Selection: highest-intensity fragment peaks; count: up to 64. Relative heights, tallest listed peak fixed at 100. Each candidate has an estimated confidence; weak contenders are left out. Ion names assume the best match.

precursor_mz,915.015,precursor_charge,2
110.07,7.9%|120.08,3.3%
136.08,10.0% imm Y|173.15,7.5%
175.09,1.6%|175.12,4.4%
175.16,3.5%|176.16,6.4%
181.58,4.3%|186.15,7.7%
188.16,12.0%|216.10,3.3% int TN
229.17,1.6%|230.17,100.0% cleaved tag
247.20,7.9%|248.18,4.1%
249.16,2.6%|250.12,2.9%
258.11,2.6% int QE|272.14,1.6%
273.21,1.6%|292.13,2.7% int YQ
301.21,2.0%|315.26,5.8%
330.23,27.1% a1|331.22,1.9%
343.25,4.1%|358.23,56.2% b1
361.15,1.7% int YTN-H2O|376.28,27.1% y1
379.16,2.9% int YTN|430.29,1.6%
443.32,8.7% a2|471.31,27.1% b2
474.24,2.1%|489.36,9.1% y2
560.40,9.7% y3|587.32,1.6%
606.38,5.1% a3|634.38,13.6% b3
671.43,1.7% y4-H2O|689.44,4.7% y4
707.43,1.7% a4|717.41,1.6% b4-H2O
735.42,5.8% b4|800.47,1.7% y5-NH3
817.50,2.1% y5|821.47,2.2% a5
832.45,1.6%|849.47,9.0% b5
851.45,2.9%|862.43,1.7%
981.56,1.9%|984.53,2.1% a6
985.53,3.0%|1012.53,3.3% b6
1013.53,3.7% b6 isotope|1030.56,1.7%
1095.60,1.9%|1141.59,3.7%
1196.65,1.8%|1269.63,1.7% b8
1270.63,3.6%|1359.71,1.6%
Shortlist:
#1 (tmt)-QLYTNYQEALK(tmt): 0.99
Modifications: a TMT 6/10/11-plex tag on the N-terminus and a TMT 6/10/11-plex tag on K11 | Calculated mass: 1828.0136 Da | Intensity explained: 74% | Bonds covered: 10 of 10 | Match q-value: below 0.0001

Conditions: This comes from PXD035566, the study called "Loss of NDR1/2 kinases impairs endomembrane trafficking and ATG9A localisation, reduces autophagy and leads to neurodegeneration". Sample species: Mus musculus. Conditions of this sample: strain: C57BL/6J background; material: hippocampus; time: postnatal day 20; extract: total proteome (phospho-enrichment flow-through), high-pH reversed-phase fraction; tmt mix: 5 control and 5 Ndr1/2 double knockout hippocampi; fraction: high-pH fraction 4. Digestion of the proteins employed trypsin. Measured on Orbitrap Eclipse (HCD).